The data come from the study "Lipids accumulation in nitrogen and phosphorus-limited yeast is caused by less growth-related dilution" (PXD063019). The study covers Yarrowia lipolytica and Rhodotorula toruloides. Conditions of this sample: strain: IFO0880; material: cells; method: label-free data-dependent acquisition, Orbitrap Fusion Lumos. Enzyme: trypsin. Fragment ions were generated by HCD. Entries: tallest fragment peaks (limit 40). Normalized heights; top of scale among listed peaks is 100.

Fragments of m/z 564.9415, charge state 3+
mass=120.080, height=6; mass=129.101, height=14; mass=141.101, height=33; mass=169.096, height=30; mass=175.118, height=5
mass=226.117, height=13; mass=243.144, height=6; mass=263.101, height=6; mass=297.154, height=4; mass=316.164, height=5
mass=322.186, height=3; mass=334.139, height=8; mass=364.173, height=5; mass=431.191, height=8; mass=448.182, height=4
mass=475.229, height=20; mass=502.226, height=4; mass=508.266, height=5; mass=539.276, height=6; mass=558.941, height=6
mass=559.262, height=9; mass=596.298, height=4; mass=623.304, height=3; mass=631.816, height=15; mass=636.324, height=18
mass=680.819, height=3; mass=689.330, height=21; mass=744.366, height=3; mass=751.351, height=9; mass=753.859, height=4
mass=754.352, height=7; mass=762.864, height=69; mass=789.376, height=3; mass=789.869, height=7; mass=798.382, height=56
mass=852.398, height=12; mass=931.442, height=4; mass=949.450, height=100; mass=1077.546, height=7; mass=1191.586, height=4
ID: PAFDANKPTDQWFR
P(correct): 99%
Other candidates: none close
Modified residues: none
Precursor error: -1.7 ppm
Bonds covered: 13 of 13
Neutral mass: 1691.803 Da
Order not fixed by the main ion series: none
Fragment annotation: {"y1+": 175.118, "y2+": 322.186, "y3+": 508.266, "y4+": 636.324, "y5+": 751.351, "y6+": 852.398, "y7+": 949.450, "y7++": 475.229, "y8+": 1077.546, "y8++": 539.276, "y9+": 1191.586, "y9++": 596.298, "y10++": 631.816, "y11++": 689.330, "y12++": 762.864, "y13++": 798.382, "b2+": 169.096, "b3+": 316.164, "b4+": 431.191, "b5+": 502.226, "b7+": 744.366, "y7-H2O+": 931.442, "y10-NH3++": 623.304, "y11-NH3++": 680.819, "y12-H2O++": 753.859, "y12-NH3++": 754.352, "y13-H2O++": 789.376, "y13-NH3++": 789.869, "b7-NH3++": 364.173, "a2+": 141.101, "parent-H2O+++": 558.941, "parent-NH3+++": 559.262, "internal NK": 243.144, "internal FD": 263.101, "internal AFD": 334.139, "internal FDAN": 448.182, "imm. F": 120.080}